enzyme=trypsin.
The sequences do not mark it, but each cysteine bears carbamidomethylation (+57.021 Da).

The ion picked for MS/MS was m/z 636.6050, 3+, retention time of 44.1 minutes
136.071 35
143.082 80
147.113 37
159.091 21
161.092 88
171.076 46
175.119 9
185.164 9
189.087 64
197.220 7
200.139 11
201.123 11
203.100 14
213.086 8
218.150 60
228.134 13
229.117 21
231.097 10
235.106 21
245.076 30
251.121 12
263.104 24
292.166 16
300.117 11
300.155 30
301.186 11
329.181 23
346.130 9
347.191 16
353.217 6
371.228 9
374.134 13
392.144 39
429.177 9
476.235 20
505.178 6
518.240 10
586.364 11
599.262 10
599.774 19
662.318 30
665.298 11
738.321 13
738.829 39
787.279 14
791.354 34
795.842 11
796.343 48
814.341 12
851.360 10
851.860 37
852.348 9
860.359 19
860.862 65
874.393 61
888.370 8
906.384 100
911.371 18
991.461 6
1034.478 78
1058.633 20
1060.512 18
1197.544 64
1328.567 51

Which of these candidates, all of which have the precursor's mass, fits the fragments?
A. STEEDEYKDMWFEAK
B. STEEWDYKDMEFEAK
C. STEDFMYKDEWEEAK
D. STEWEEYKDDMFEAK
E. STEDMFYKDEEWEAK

C, STEDFMYKDEWEEAK.

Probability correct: 99%
Fragment annotation:
  147.113 y1
  159.091 W immonium
  161.092 a2
  171.076 b2-H2O
  189.087 b2
  200.139 y2-H2O
  201.123 y2-NH3
  203.100 internal TE-CO
  213.086 internal TE-H2O
  218.150 y2
  231.097 internal TE
  235.106 internal DF-CO
  245.076 internal ED
  263.104 internal DF
  292.166 internal YK
  300.117 b3-H2O
  329.181 y3-H2O
  347.191 y3
  374.134 internal EDF-H2O
  392.144 internal EDF
  476.235 y4
  662.318 y5
  738.321 y11²⁺
  791.354 y6
  795.842 y12²⁺
  851.360 y13-H2O²⁺
  860.359 y13²⁺
  888.370 y7-H2O
  906.384 y7
  1034.478 y8
  1197.544 y9
  1328.567 y10